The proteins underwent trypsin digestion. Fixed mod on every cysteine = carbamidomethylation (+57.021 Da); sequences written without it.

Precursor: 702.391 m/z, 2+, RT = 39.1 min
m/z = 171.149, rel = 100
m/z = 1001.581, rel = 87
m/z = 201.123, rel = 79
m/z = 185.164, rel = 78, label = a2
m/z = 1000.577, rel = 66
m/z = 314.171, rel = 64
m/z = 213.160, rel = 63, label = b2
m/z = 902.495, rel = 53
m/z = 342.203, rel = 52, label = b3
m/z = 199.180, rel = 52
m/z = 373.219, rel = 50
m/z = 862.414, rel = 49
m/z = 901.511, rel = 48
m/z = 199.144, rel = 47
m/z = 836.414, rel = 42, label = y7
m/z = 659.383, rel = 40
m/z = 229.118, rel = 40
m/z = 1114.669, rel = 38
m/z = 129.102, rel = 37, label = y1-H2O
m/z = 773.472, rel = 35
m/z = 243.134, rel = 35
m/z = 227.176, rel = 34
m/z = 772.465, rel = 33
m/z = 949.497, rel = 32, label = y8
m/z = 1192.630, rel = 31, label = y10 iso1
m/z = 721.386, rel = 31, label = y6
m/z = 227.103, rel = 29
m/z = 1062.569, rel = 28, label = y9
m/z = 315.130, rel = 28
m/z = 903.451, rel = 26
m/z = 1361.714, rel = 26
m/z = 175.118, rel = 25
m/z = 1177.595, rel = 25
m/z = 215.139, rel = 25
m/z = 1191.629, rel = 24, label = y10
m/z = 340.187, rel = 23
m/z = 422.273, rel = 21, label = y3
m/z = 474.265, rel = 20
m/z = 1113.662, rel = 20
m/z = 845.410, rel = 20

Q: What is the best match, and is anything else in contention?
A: VLELLDSPDFKK
P(correct): 0.99
Alternatives: none

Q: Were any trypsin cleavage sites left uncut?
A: The number of missed sites is 1: after K11.